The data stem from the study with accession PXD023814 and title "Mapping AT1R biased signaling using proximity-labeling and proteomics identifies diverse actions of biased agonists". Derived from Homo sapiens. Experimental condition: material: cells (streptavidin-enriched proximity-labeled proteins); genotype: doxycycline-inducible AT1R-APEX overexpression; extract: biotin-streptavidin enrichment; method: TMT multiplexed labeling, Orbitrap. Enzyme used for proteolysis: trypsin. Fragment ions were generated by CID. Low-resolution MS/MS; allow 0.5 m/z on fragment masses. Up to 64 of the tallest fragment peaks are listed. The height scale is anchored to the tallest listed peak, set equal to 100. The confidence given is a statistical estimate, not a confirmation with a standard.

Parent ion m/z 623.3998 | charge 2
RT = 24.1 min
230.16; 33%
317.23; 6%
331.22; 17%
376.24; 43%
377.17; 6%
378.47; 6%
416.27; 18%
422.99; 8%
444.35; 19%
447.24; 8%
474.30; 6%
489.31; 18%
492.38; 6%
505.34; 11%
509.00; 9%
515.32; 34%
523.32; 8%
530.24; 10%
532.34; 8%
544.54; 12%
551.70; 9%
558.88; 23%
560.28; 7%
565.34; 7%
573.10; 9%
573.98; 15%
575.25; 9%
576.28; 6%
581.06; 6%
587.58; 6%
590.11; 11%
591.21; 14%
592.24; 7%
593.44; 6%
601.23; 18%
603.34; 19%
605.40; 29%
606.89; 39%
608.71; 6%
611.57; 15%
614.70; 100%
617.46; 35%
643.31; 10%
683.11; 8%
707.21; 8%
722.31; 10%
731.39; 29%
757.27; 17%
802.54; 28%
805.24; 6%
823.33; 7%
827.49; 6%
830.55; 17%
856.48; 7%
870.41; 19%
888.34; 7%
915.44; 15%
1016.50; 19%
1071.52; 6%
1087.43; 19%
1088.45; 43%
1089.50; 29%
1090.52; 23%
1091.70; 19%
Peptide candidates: {"[TMT6plex]-SVVNQLK[TMT6plex]": "95%"}
Modified residues: a TMT 6/10/11-plex tag on the N-terminus and a TMT 6/10/11-plex tag on K7
Chemical formula: C50[13C]8H102N12[15N]2O15
Error: -0.6 ppm
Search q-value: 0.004
Protein match: Centrosome-associated protein 350 (CEP350, Q5VT06)
Species: Homo sapiens
Peak annotations: b1 = 317.23; y1 = 376.24; y1 iso1 = 377.17; b2 = 416.27; y2 = 489.31; b3 = 515.32; parent-H2O++ = 614.70; y3 = 617.46; y4 = 731.39; b5 = 757.27; y5 = 830.55; b6 = 870.41